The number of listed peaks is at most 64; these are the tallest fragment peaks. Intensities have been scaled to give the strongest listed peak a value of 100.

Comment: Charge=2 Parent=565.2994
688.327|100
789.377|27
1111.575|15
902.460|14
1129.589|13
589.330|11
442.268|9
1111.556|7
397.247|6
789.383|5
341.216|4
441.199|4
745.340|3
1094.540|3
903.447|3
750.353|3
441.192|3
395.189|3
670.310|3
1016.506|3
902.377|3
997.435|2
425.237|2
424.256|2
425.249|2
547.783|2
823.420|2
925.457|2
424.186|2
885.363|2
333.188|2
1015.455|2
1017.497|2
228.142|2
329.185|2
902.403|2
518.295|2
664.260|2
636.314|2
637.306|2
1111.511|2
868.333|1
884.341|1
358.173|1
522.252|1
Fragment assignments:
329.185  int. NLT
333.188  y(3)
341.216  b(3)
395.189  y(7)^2+
424.256  b(4)-H2O
425.237  b(4)-NH3
442.268  b(4)
670.310  y(6)-H2O
688.327  y(6)
789.377  y(7)
902.460  y(8)
1016.506  y(9)
1129.589  precursor
Match: LNLTPEETGR, probability 99%
Molecular formula: C47H80N14O18; Mass error: +6.0 ppm; Precursor neutral mass: 1128.584 Da

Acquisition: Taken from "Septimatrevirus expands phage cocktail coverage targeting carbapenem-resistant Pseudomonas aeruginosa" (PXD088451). Cleavage enzyme: trypsin. The experiment used timsTOF HT as its mass spectrometer.